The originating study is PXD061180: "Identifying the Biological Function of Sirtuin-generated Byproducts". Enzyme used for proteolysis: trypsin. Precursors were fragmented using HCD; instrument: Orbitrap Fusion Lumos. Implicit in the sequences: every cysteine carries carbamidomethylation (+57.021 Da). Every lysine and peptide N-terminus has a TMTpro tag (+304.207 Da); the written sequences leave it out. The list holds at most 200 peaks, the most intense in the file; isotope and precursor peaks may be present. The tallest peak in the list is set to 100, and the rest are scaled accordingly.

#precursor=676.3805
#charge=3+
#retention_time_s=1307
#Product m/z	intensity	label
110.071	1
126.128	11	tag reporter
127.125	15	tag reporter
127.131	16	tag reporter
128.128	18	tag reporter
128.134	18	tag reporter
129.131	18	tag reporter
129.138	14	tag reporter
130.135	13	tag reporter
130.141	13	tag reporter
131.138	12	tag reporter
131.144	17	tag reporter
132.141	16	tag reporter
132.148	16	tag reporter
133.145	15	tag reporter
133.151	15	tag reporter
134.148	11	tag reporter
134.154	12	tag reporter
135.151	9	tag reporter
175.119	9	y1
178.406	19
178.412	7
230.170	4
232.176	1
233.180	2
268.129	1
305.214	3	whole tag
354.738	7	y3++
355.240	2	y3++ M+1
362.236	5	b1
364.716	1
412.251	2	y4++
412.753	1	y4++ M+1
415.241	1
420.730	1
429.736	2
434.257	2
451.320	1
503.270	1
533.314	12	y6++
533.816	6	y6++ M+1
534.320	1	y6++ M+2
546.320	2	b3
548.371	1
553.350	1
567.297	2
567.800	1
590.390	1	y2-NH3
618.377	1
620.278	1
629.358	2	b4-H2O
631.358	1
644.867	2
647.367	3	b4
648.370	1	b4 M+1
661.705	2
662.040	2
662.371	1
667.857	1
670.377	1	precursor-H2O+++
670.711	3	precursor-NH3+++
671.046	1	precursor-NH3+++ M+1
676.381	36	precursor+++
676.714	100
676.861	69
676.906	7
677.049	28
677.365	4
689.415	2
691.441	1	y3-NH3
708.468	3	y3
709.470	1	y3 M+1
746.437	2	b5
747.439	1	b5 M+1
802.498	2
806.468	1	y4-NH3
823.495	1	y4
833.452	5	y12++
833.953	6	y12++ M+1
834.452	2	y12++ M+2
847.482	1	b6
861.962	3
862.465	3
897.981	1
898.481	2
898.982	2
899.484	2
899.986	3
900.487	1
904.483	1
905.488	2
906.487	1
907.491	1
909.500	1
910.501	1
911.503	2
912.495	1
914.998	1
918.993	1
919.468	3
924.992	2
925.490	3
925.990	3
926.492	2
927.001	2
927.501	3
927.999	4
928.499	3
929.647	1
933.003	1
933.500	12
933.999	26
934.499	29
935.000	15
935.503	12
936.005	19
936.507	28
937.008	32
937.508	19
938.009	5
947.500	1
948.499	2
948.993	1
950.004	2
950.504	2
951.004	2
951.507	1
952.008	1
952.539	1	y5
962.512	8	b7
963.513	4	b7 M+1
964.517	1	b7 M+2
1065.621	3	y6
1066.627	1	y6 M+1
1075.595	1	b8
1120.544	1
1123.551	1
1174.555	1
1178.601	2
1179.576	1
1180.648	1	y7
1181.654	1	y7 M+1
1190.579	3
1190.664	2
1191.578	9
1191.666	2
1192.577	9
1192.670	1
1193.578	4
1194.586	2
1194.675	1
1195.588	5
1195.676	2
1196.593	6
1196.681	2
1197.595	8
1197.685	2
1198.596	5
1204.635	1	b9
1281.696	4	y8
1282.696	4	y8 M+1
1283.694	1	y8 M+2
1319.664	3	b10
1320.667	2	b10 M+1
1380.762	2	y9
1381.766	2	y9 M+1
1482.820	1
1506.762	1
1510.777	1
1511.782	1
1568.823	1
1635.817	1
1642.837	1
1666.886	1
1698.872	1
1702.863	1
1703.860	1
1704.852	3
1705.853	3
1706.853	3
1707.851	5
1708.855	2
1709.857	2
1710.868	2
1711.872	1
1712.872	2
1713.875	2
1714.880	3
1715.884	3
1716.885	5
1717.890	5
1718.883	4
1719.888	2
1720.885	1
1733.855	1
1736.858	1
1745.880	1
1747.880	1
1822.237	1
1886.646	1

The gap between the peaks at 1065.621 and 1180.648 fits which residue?
Subtraction gives 115.027, which matches the residue mass of aspartate (D) (115.027).

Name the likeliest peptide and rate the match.
GPSTVTDLEDTKR (confident, 99%)
Another precursor seems to contribute: EALALCTDR, 2+, precursor 676.86. Ions: b3 618.38, b4 689.42, b5 802.50, y8 919.47, b8 1178.60